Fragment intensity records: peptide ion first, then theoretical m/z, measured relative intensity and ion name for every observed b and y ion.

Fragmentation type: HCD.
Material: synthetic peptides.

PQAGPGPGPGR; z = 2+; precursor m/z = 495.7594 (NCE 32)
175.119: 2 [y1]
226.119: 56 [b2]
297.156: 22 [b3]
319.174: 7 [y7++]
329.193: 3 [y3]
347.685: 3 [y8++]
354.177: 11 [b4]
386.215: 2 [y4]
447.233: 6 [y10++]
483.267: 12 [y5]
508.251: 2 [b6]
540.289: 5 [y6]
637.342: 36 [y7]
694.363: 43 [y8]
765.400: 100 [y9]
893.459: 16 [y10]

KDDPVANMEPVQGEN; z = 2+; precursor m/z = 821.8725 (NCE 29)
133.061: 56 [y1]
244.129: 6 [b2]
262.103: 8 [y2]
319.125: 13 [y3]
359.156: 19 [b3]
447.183: 42 [y4]
500.724: 7 [b9++]
549.250: 8 [b10++]
555.277: 32 [b5]
643.305: 87 [y6]
662.814: 9 [b12++]
691.324: 15 [b13++]
740.357: 15 [b7]
755.846: 6 [b14++]
871.398: 21 [b8]
1000.440: 100 [b9]
1196.562: 49 [b11]
1324.620: 15 [b12]

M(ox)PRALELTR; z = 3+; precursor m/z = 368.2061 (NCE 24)
175.119: 16 [y1]
195.129: 6 [y3++]
201.102: 2 [b3++]
236.620: 7 [b4++]
276.167: 44 [y2]
293.163: 5 [b5++]
316.192: 1 [y5++]
357.684: 8 [b6++]
389.251: 88 [y3]
401.197: 2 [b3]
429.761: 7 [y7++]
472.234: 26 [b4]
478.288: 100 [y8++]
518.293: 66 [y4]
585.318: 25 [b5]
631.377: 5 [y5]
702.414: 3 [y6]
714.360: 15 [b6]